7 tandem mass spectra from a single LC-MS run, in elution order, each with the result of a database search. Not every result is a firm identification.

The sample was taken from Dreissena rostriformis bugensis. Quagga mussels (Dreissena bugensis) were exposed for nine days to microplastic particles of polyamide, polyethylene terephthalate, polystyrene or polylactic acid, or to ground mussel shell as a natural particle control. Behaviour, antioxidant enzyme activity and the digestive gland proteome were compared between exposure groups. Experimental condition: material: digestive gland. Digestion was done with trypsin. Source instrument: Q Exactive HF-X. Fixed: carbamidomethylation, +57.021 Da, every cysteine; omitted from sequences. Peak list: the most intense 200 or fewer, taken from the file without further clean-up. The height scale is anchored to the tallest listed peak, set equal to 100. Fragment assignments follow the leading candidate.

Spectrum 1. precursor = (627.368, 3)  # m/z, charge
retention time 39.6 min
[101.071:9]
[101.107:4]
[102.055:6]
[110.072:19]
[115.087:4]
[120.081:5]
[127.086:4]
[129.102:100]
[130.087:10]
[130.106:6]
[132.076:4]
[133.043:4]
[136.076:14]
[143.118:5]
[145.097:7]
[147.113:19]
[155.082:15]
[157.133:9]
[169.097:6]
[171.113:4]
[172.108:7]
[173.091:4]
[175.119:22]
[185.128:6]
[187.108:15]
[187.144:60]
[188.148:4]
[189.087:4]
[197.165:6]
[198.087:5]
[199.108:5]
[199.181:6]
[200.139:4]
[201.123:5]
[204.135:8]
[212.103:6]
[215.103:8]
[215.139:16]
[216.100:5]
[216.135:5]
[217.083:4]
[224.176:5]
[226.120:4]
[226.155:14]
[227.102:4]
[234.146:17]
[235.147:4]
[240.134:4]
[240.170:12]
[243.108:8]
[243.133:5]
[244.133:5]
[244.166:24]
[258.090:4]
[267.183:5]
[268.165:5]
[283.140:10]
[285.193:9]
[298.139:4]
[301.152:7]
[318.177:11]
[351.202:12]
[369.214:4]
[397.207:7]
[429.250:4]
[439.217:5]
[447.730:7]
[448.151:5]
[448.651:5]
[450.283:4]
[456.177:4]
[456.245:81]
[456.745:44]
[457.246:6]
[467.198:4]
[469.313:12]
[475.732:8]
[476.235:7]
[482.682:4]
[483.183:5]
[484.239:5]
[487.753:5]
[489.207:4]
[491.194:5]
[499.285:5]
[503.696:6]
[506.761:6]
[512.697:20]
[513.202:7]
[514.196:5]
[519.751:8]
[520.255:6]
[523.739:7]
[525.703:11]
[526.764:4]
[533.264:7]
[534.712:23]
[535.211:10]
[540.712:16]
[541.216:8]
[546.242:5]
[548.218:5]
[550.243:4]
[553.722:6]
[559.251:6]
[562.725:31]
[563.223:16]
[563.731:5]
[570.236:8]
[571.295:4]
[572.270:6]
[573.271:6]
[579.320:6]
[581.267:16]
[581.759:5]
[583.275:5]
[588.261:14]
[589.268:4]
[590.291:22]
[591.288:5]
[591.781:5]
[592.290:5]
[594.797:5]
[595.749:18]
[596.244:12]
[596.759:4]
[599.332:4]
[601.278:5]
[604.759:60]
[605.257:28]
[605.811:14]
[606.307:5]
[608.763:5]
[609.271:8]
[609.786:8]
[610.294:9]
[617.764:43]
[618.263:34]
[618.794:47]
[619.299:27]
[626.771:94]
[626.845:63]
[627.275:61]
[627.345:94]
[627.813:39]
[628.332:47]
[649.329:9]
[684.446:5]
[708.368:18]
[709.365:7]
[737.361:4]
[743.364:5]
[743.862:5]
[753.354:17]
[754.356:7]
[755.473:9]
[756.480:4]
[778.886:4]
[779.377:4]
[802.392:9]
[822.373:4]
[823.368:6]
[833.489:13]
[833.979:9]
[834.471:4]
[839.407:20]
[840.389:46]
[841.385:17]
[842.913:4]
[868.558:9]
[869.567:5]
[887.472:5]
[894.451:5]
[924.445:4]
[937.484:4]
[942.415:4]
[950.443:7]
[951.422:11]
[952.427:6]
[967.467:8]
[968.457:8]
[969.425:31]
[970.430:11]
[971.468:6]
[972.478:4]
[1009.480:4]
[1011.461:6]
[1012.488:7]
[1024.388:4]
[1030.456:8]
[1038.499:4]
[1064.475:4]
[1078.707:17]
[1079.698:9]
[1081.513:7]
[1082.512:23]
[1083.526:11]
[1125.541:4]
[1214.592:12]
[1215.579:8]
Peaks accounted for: no assignments
Top hit: none found

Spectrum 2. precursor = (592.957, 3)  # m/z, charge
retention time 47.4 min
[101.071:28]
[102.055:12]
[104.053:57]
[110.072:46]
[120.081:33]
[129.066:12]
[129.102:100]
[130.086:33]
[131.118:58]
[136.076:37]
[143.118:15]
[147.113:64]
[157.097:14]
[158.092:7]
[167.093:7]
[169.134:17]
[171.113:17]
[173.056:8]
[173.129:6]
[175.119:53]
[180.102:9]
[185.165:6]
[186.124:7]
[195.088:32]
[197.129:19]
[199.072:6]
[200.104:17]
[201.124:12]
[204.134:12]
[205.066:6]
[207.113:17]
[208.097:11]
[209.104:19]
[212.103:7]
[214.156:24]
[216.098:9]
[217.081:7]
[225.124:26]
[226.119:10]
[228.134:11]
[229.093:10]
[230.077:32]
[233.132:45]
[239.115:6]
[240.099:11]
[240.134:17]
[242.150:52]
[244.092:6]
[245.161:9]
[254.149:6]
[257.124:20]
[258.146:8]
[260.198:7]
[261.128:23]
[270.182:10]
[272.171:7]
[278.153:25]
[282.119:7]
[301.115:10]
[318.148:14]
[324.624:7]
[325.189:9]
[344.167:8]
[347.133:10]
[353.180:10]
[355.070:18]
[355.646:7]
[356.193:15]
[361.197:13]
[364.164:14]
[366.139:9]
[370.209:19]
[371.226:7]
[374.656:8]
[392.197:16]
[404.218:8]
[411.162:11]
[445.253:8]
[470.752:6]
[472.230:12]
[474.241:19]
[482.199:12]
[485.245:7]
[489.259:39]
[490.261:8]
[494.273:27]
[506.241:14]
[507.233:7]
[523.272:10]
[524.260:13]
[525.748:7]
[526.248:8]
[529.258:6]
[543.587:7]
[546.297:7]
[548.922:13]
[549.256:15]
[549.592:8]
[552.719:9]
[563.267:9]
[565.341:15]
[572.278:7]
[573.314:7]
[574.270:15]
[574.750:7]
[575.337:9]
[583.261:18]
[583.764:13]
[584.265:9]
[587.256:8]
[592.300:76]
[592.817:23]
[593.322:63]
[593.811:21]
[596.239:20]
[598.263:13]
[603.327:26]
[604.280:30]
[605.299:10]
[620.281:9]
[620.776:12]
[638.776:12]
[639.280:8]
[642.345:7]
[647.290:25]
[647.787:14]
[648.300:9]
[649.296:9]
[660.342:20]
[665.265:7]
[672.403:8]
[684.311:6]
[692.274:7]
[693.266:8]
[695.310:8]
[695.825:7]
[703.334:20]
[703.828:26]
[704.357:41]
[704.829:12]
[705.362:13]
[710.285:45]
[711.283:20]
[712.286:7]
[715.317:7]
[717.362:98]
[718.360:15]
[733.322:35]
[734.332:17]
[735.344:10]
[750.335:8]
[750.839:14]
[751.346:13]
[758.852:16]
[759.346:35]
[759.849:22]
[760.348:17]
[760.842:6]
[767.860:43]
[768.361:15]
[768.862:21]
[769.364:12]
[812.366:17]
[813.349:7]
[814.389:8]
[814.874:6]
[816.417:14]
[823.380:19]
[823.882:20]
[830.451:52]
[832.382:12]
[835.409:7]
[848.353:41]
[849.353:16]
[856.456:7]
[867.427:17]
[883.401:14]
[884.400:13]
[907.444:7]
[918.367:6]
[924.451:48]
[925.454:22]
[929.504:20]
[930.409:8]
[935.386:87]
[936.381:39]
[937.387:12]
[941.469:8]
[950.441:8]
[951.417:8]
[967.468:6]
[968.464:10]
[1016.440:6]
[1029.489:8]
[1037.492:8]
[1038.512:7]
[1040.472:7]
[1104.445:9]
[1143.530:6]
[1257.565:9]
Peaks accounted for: 101.071 [imm(Q)], 102.055 [imm(E)], 104.053 [imm(M)], 129.102 [y1-H2O+], 130.086 [y1-NH3+], 147.113 [y1+], 214.156 [a2+], 225.124 [b2-NH3+], 242.150 [b2+], 261.128 [y2-NH3+], 278.153 [y2+], 353.180 [b3-NH3+], 370.209 [b3+], 392.197 [y3+], 506.241 [y4+], 525.748 [y8++], 526.248 [y8++ isotope], 574.750 [y9-NH3++], 583.261 [y9++], 583.764 [y9++ isotope], 584.265 [y9++ 2nd isotope], 638.776 [y10-NH3++], 639.280 [y10-NH3++ isotope], 647.290 [y10++], 647.787 [y10++ isotope], 695.310 [y11-NH3++], 703.828 [y11++], 758.852 [y12-H2O++], 759.346 [y12-NH3++], 759.849 [y12-NH3++ isotope], 760.348 [y12-NH3++ 2nd isotope], 767.860 [y12++], 768.361 [y12++ isotope], 768.862 [y12++ 2nd isotope], 769.364 [y12++ 3rd isotope], 823.380 [y13-NH3++], 823.882 [y13-NH3++ isotope]
Top hit: LQQIQDRCEVNNMK isolated at M+1
Confidence: 99%
PTMs: only the fixed ones | Backbone bonds with an ion: 9 of 13

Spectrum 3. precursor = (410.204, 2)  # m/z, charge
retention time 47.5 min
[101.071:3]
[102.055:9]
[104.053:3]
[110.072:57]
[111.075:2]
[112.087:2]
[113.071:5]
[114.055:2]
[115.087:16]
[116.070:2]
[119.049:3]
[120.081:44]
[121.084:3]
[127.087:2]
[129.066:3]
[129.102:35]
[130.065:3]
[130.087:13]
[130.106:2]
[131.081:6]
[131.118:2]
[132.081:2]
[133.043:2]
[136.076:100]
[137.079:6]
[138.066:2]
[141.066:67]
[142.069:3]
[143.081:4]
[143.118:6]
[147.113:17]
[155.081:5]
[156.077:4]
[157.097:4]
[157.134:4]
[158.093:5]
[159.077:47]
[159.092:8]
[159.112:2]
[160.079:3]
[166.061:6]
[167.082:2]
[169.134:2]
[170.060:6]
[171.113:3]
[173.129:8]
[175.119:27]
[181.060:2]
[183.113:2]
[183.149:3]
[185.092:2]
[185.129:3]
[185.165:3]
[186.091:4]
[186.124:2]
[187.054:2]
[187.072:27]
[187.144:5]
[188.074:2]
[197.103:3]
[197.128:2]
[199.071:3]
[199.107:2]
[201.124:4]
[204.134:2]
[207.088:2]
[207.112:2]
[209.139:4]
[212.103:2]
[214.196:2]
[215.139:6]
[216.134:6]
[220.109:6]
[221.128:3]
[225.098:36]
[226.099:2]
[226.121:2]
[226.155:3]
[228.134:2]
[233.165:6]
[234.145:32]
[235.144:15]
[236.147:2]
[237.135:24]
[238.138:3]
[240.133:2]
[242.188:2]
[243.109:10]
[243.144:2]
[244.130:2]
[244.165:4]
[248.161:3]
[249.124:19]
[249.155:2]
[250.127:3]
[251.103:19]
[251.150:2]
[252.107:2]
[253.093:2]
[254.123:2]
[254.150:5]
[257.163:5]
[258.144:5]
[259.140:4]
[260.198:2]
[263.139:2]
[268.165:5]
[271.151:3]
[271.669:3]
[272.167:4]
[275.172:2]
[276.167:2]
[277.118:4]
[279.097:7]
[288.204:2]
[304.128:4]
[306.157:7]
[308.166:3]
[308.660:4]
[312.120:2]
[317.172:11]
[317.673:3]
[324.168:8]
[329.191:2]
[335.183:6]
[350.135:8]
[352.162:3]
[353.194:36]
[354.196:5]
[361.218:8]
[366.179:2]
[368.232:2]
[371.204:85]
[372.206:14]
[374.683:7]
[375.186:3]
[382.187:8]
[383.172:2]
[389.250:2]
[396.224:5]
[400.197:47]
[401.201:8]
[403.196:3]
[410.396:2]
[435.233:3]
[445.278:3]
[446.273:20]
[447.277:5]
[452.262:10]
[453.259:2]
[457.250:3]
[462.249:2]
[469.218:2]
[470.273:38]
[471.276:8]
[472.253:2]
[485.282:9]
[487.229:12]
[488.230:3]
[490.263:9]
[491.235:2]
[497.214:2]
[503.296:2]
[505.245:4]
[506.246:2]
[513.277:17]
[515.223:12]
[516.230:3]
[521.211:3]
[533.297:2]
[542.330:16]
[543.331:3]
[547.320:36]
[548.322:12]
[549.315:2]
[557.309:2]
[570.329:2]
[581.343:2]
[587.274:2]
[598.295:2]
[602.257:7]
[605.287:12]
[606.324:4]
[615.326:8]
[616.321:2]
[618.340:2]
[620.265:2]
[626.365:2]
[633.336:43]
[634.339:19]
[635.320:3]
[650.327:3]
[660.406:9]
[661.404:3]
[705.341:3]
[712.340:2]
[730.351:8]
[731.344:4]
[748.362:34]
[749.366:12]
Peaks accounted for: 110.072 [imm(H)], 111.075 [imm(H) isotope], 129.102 [y1-H2O+], 130.087 [y1-NH3+], 130.106 [y1-H2O+ isotope], 136.076 [imm(Y)], 137.079 [imm(Y) isotope], 147.113 [y1+], 159.077 [a2+], 160.079 [a2+ isotope], 187.072 [b2+], 188.074 [b2+ isotope], 197.103 [int HS-CO], 207.088 [int HS-H2O], 209.139 [int VH-CO], 216.134 [y2-H2O+], 225.098 [int HS], 226.099 [int HS isotope], 234.145 [y2+], 235.144 [int YV-CO], 236.147 [int YV-CO isotope], 237.135 [int VH], 238.138 [int VH isotope], 251.103 [int DY-CO], 252.107 [int DY-CO isotope], 263.139 [int YV], 279.097 [int DY], 306.157 [int VHS-H2O], 308.166 [y5-H2O++], 308.660 [y5-NH3++], 317.172 [y5++], 317.673 [y5++ isotope], 324.168 [int VHS], 350.135 [b3+], 353.194 [y3-H2O+], 354.196 [y3-H2O+ isotope], 371.204 [y3+], 372.206 [y3+ isotope], 374.683 [y6++], 375.186 [y6++ isotope], 400.197 [int YVH], 401.201 [int YVH isotope], 452.262 [y4-H2O+], 470.273 [y4+], 471.276 [y4+ isotope], 487.229 [int YVHS], 488.230 [int YVHS isotope], 515.223 [int DYVH], 516.230 [int DYVH isotope], 615.326 [y5-H2O+], 633.336 [y5+], 634.339 [y5+ isotope], 730.351 [y6-H2O+], 748.362 [y6+], 749.366 [y6+ isotope]
Top hit: ADYVHSK
Confidence: 99%
PTMs: none | Backbone bonds with an ion: 6 of 6

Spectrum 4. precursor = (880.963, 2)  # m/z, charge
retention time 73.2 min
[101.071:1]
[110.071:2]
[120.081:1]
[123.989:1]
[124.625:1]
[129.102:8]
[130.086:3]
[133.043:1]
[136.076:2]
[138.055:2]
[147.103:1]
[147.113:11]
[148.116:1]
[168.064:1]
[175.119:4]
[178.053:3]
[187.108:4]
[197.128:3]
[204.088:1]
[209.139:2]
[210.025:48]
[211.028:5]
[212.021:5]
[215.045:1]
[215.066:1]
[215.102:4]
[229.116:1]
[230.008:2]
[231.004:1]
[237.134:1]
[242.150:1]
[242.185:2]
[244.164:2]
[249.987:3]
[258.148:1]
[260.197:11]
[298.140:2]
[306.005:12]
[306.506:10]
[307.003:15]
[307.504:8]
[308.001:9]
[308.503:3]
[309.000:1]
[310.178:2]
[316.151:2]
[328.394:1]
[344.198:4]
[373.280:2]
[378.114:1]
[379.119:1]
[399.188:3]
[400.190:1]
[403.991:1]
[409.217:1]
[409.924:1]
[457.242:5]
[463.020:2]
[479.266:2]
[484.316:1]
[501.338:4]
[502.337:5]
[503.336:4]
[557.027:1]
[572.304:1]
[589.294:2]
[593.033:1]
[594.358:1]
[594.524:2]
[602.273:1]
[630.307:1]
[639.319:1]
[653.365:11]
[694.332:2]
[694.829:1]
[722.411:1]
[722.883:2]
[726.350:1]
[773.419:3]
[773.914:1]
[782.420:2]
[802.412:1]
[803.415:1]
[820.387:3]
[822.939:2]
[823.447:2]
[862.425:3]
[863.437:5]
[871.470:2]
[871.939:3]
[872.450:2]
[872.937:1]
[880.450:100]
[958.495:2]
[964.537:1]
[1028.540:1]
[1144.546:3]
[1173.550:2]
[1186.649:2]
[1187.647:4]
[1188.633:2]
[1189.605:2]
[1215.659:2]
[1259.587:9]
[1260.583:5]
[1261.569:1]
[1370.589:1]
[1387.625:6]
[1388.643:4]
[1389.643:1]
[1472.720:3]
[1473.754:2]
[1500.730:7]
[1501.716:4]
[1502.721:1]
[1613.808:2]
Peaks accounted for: 101.071 [imm(Q)], 129.102 [y1-H2O+], 130.086 [y1-NH3+], 147.113 [y1+], 148.116 [y1+ isotope], 187.108 [a2+], 215.102 [b2+], 242.185 [y2-H2O+], 260.197 [y2+], 298.140 [b3-H2O+], 316.151 [b3+], 373.280 [y3+], 399.188 [b4-H2O+], 400.190 [b4-H2O+ isotope], 484.316 [y4-NH3+], 501.338 [y4+], 502.337 [y4+ isotope], 602.273 [b6+], 630.307 [b12++], 694.332 [b13++], 694.829 [b13++ isotope], 722.883 [y13++], 773.419 [y14++], 822.939 [y15++], 823.447 [y15++ isotope], 871.470 [precursor-H2O++], 871.939 [precursor-NH3++], 958.495 [b9+], 1028.540 [y9-NH3+], 1144.546 [b11+], 1215.659 [y11+], 1259.587 [b12+], 1260.583 [b12+ isotope], 1370.589 [b13-NH3+], 1387.625 [b13+], 1500.730 [b14+], 1613.808 [b15+]
Top hit: DVTTQGLSRGEDQIIK isolated at M+1
Confidence: 99%
PTMs: none | Backbone bonds with an ion: 11 of 15

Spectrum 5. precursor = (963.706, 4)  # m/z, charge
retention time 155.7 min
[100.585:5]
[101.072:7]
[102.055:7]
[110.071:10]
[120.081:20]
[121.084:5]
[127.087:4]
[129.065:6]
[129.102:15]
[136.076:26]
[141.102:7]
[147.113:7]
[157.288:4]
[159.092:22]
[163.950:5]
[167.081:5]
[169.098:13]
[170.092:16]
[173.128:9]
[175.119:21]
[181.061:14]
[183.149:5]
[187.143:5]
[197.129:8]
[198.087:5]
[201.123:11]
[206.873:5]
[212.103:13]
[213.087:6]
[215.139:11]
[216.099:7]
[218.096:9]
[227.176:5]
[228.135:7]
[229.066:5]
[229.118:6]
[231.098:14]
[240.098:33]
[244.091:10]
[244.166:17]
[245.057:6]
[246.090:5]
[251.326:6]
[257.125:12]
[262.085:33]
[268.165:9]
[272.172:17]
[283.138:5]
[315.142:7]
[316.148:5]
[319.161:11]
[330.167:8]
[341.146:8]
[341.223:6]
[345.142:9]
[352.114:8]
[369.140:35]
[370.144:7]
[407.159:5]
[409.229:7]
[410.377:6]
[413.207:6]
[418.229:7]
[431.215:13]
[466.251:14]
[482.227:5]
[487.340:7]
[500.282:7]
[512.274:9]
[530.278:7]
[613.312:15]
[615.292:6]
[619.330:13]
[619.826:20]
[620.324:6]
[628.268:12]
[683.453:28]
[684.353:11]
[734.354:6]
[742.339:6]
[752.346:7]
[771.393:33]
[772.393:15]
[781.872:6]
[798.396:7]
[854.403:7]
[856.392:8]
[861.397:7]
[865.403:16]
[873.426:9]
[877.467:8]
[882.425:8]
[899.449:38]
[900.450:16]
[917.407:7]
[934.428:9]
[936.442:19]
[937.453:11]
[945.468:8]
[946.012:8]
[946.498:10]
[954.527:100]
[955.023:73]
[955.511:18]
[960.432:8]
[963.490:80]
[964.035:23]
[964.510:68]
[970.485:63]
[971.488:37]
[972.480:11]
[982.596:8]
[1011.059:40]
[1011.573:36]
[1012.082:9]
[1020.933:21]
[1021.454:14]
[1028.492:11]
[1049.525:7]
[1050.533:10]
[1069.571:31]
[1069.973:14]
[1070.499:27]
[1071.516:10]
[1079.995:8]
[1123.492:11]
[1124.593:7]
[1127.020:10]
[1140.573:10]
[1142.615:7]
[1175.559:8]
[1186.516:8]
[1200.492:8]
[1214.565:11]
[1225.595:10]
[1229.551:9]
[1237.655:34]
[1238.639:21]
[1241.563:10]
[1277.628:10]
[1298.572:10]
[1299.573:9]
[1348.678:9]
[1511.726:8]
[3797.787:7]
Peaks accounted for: 101.072 [a1+], 102.055 [imm(E)], 110.071 [imm(H)], 120.081 [imm(F)], 121.084 [imm(F) isotope], 175.119 [y1+], 240.098 [b2-NH3+], 257.125 [b2+], 268.165 [int PAV], 283.138 [int NPA], 341.146 [int ENP], 345.142 [int TEN], 369.140 [b3-NH3+], 370.144 [b3-NH3+ isotope], 409.229 [y3+], 466.251 [y4+], 482.227 [b4-NH3+], 613.312 [y5+], 619.330 [y12++], 684.353 [y6+], 771.393 [y7+], 772.393 [y7+ isotope], 882.425 [y8-NH3+], 899.449 [y8+], 900.450 [y8+ isotope], 934.428 [b16-H2O++], 970.485 [y9+], 971.488 [y9+ isotope], 1020.933 [b18-NH3++], 1069.571 [y10+], 1069.973 [b19-H2O++], 1127.020 [b20-NH3++], 1140.573 [y11+], 1237.655 [y12+], 1241.563 [b22-H2O++], 1298.572 [b23-H2O++]
Top hit: QQELDDNMTEIANHVFGDVLTENPAVAQSAFGPHR isolated at M+1
Confidence: 45%
Next best: QQELDDN(+0.98)MTEIANHVFGDVLTENPAVAQSAFGPHR (confidence 15%); QQELDDNMTEIAN(+0.98)HVFGDVLTENPAVAQSAFGPHR (confidence 10%); QQELDDNMTEIANHVFGDVLTEN(+0.98)PAVAQSAFGPHR (confidence 10%)
The 1 Da shift has two readings: isotope or deamidation.

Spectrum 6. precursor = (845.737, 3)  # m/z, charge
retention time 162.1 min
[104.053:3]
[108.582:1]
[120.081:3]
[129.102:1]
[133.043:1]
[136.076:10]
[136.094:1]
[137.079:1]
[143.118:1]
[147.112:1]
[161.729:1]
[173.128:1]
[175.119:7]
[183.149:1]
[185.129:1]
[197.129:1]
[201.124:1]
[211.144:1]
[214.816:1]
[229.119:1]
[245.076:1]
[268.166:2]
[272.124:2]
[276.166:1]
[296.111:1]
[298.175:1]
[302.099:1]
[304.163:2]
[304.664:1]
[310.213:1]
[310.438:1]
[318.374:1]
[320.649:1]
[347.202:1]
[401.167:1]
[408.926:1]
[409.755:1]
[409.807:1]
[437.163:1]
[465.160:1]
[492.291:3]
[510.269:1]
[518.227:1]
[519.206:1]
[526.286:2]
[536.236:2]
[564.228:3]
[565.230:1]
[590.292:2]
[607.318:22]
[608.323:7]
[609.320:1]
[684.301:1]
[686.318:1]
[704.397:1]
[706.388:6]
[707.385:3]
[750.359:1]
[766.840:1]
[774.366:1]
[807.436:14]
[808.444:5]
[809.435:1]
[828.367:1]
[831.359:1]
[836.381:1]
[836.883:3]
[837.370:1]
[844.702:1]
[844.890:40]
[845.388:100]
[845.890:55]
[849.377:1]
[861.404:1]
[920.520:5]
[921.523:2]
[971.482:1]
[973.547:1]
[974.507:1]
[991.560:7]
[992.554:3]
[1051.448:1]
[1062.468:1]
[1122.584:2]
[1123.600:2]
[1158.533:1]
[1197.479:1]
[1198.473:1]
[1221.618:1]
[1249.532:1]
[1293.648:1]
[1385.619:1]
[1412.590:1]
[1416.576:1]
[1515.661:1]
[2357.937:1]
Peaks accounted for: 104.053 [imm(M)], 120.081 [imm(F)], 129.102 [a2+], 133.043 [imm(C(cam))], 136.076 [imm(Y)], 137.079 [imm(Y) isotope], 173.128 [int LS-CO], 175.119 [y1+], 185.129 [int AL], 197.129 [int VP], 201.124 [int LS], 229.119 [int LD], 245.076 [int DE], 272.124 [b3+], 276.166 [y2+], 298.175 [int TVP], 302.099 [int GDE], 304.163 [y5++], 304.664 [y5++ isotope], 347.202 [y3+], 401.167 [b4+], 510.269 [y4+], 590.292 [y5-NH3+], 607.318 [y5+], 608.323 [y5+ isotope], 706.388 [y6+], 774.366 [b7+], 807.436 [y7+], 808.444 [y7+ isotope], 861.404 [b8+], 920.520 [y8+], 921.523 [y8+ isotope], 973.547 [y9-H2O+], 991.560 [y9+], 992.554 [y9+ isotope], 1122.584 [y10+], 1249.532 [b11+], 1412.590 [b12+]
Top hit: VGDEFP(+15.99)LSLDCYMALTVPYATR isolated at M+1
Confidence: 99%
PTMs: oxidation on P6 | Backbone bonds with an ion: 15 of 21

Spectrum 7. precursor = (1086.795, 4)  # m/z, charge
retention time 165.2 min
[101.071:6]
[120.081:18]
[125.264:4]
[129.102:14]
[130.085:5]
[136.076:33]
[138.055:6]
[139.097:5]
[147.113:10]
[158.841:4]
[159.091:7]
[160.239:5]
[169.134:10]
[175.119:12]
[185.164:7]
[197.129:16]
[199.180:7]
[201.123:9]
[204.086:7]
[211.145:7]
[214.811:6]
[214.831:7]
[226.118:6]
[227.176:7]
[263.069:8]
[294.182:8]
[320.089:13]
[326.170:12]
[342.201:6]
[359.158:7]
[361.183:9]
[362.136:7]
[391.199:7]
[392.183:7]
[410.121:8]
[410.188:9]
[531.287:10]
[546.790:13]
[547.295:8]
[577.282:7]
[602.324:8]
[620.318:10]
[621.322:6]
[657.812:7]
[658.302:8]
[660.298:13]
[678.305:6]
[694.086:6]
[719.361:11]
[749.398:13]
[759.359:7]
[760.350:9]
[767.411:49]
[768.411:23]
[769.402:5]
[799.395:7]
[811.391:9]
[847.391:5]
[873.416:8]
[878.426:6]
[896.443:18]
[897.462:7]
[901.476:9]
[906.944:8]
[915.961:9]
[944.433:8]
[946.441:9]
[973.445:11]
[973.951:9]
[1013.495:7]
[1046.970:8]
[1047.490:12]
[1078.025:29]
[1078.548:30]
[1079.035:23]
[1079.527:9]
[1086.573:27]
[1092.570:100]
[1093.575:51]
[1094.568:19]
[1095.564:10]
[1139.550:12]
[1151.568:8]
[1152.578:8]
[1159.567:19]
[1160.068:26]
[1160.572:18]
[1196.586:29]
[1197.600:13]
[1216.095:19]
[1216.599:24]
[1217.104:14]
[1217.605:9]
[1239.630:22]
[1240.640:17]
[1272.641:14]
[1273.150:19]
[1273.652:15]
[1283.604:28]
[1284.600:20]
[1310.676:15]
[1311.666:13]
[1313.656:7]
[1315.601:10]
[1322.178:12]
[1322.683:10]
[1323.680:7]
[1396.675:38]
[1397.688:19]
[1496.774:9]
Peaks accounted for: 101.071 [imm(Q)], 120.081 [imm(F)], 129.102 [y1-H2O+], 130.085 [y1-NH3+], 136.076 [imm(Y)], 147.113 [y1+], 169.134 [int PV-CO], 197.129 [int PV], 199.180 [int LL-CO], 201.123 [int VT], 211.145 [int PL], 226.118 [b2-H2O+], 227.176 [int LL], 263.069 [int DM(+15.99)], 294.182 [y2+], 320.089 [int DM(+15.99)G], 326.170 [int PVE], 359.158 [b3+], 362.136 [int VDM(+15.99)], 392.183 [int VEY], 546.790 [y9++], 547.295 [y9++ isotope], 620.318 [y10++], 749.398 [y6-H2O+], 767.411 [y6+], 768.411 [y6+ isotope], 878.426 [y7-H2O+], 896.443 [y7+], 906.944 [b16-NH3++], 1013.495 [b18++], 1078.025 [b19++], 1092.570 [y9+], 1093.575 [y9+ isotope], 1159.567 [b20++], 1160.068 [b20++ isotope], 1160.572 [b20++ 2nd isotope], 1216.095 [b21++], 1216.599 [b21++ isotope], 1217.104 [b21++ 2nd isotope], 1217.605 [b21++ 3rd isotope], 1239.630 [y10+], 1240.640 [y10+ isotope], 1272.641 [b22++], 1273.150 [b22++ isotope], 1273.652 [b22++ 2nd isotope], 1310.676 [y11+], 1313.656 [b23-NH3++], 1322.178 [b23++], 1322.683 [b23++ isotope]
Top hit: DKDEYGNEVTQLARPLPVEYLLVDM(+15.99)GAAFPVEPQFTFK isolated at M+1
Confidence: 90%
PTMs: oxidation on M25 | Backbone bonds with an ion: 14 of 37